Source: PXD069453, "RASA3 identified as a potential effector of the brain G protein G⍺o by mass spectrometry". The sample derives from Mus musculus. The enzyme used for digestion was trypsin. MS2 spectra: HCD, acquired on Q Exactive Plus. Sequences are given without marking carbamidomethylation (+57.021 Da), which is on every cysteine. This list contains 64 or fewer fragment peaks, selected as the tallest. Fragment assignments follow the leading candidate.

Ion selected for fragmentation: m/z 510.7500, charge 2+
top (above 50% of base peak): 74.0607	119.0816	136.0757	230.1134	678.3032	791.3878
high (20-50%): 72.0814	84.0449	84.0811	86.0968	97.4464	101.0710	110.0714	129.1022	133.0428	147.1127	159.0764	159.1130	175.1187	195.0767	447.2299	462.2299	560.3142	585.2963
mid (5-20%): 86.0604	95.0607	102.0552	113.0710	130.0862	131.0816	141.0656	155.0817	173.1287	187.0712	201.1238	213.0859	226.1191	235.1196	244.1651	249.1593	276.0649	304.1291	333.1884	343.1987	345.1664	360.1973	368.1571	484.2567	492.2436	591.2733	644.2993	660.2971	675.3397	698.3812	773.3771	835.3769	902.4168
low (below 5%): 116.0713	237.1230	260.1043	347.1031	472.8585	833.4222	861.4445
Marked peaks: 175.1187 -> y1 +R, 333.1884 -> y3 +SA, 462.2299 -> y4 +E, 591.2733 -> y5 +E, 678.3032 -> y6 +S, 791.3878 -> y7 +L, 230.1134 -> b2 +TQ, 343.1987 -> b3 +L, 660.2971 -> y6-H2O, 773.3771 -> y7-H2O, 902.4168 -> y8-NH3, 213.0859 -> b2-NH3, 74.0607 -> a1, 84.0449 -> imm E-H2O, 86.0968 -> imm L/I, 101.0710 -> imm Q, 102.0552 -> imm E
Peptide call: TQLSEESAR
Probability correct: 0.99
PTMs: none
Monoisotopic mass: 1019.4884 Da
Mass error: -2.8 ppm
Backbone bonds with an ion: 6 of 8
Protein match: HEAT repeat-containing protein 5B (Heatr5b, Q8C547)
Protein's organism: Mus musculus
Measured neutral mass: 1019.485 Da
Residues the ladder does not order: T1-Q2, S7-A8